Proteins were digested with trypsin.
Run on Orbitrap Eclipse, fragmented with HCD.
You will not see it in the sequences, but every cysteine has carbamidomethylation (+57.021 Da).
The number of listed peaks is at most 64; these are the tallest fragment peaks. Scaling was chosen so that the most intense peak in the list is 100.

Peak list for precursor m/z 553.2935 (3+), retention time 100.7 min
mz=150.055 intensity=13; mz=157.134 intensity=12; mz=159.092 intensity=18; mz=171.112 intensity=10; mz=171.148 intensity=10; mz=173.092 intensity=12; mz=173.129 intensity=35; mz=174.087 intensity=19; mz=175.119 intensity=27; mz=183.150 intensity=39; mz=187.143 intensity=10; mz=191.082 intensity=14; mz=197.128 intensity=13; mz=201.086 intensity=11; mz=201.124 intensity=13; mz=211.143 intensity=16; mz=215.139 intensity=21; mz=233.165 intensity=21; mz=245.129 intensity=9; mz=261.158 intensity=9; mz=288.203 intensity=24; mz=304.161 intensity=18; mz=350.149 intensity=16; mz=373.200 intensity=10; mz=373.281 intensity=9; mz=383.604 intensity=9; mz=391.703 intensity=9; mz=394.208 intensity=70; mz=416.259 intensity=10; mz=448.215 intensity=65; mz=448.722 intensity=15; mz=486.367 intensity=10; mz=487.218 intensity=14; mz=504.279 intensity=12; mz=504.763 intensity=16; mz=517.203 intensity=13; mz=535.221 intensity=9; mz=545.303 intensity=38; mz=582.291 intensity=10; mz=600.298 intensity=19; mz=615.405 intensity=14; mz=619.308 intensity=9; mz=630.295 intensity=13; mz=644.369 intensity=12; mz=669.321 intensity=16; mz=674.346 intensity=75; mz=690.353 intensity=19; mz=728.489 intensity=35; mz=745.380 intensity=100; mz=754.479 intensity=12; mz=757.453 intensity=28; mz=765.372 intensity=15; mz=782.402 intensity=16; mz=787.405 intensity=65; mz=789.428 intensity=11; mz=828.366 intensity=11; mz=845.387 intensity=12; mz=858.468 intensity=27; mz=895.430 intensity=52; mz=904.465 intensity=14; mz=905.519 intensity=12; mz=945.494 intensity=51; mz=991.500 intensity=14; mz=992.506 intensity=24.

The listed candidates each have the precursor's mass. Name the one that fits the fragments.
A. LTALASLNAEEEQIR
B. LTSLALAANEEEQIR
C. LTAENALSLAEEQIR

LTAENALSLAEEQIR, candidate C. Series b and y, matched ions: 6 for A, 6 for B and 11 for C.

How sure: almost certain
Matched peaks: [(175.119, "y1"), (288.203, "y2"), (416.259, "y3"), (545.303, "y4"), (674.346, "y5"), (745.380, "y6"), (373.200, "y6^2"), (858.468, "y7"), (945.494, "y8"), (215.139, "b2"), (600.298, "b6"), (197.128, "b2-H2O"), (582.291, "b6-H2O"), (782.402, "b8-H2O"), (187.143, "a2")]